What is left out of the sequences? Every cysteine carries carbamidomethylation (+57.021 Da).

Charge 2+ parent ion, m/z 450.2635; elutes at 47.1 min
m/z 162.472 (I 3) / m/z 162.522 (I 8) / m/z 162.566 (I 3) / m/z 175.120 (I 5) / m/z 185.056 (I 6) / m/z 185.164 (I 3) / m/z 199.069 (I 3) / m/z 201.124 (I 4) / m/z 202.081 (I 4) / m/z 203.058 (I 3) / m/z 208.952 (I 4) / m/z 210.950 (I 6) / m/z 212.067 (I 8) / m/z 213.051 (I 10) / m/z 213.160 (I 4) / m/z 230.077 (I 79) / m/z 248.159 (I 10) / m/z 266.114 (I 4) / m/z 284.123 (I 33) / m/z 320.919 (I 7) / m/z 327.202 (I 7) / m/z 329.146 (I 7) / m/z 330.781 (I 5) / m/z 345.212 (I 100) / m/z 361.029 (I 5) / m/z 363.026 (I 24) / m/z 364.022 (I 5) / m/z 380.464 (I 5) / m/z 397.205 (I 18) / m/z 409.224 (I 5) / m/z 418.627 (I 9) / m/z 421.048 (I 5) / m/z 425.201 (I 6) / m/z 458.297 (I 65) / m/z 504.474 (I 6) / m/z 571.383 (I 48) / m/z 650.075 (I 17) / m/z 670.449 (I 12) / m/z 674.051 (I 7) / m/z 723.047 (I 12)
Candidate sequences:
- DNVLLPTK, probability 99%
PTMs: none
Formula: C40H70N10O13
Calculated mass: 898.5124 Da
Precursor error: +0.1 ppm
Matched intensity: 63%
Bonds covered: 5 of 7
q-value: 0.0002
Precursor neutral mass: 898.512 Da
Order taken from the database: D1-N2, T7-K8
Fragment assignments:
m/z 185.164: VL-CO internal
m/z 202.081: a2
m/z 212.067: b2-H2O
m/z 213.051: b2-NH3
m/z 213.160: VL internal
m/z 230.077: b2
m/z 248.159: y2
m/z 327.202: y3-H2O
m/z 329.146: b3
m/z 345.212: y3
m/z 425.201: b4-NH3
m/z 458.297: y4
m/z 571.383: y5
m/z 670.449: y6

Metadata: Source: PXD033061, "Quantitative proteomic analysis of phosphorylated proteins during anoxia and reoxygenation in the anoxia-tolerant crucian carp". The sample was taken from Carassius carassius. Recorded for this sample: material: brain; extract: phosphopeptides (TiO2 enrichment). Proteins were proteolysed with trypsin. Instrument: Q Exactive.